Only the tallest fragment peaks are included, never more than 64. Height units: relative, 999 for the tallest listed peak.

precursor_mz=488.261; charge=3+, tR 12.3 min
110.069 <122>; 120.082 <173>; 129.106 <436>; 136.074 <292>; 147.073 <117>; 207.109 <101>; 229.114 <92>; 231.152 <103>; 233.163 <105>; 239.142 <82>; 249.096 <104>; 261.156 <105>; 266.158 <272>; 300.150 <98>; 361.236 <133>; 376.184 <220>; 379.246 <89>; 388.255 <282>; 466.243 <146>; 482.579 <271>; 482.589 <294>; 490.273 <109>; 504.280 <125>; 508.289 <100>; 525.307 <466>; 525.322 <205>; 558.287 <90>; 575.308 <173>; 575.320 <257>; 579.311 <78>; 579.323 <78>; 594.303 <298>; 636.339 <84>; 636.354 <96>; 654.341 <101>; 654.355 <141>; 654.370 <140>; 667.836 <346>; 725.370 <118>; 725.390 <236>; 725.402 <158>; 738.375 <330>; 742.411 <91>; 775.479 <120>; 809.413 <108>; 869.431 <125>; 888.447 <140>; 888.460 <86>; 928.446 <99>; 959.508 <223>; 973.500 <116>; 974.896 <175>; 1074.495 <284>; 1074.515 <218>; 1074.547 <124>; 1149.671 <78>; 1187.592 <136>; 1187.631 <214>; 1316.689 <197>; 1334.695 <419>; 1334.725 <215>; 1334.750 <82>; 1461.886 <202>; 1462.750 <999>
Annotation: {"110.069": "immonium H", "120.082": "immonium F", "136.074": "immonium Y", "147.073": "y1+", "233.163": "int FL-CO", "261.156": "int FL", "266.158": "int HK", "376.184": "int FLD", "379.246": "int HKL", "388.255": "y3+", "482.589": "parent-NH3+++", "504.280": "b4+", "508.289": "y4-NH3+", "525.307": "y4+", "558.287": "b5-NH3+", "575.320": "b5+", "594.303": "y10++", "636.339": "y5-H2O+", "654.355": "y5+", "667.836": "y11++", "725.390": "y6+", "738.375": "b6+", "809.413": "b7+", "888.460": "y7+", "959.508": "y8+", "1074.515": "y9+", "1187.592": "y10+", "1316.689": "b11+"}
Proposed peptides:
- KFLDAYAEHKLQ (prob. 99%)
Mods: none | Calculated mass: 1461.7616 Da | Explained intensity: 47% | Bond coverage: 10 of 11 | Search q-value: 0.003 | Neutral mass: 1461.761 Da | Order not shown by the fragments: K10-L11

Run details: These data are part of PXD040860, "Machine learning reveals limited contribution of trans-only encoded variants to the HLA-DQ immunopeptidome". Sample species: Homo sapiens. Sample conditions: run type: fraction series; material: HLA-homozygous B lymphoblastoid cells; medium: RPMI with 15% fetal bovine serum and sodium pyruvate; extract: HLA-DQ-bound peptides (SPVL3 antibody affinity eluate); fraction: RP-HPLC fraction 19. There was no protease digestion in this experiment. Source instrument: TripleTOF 5600.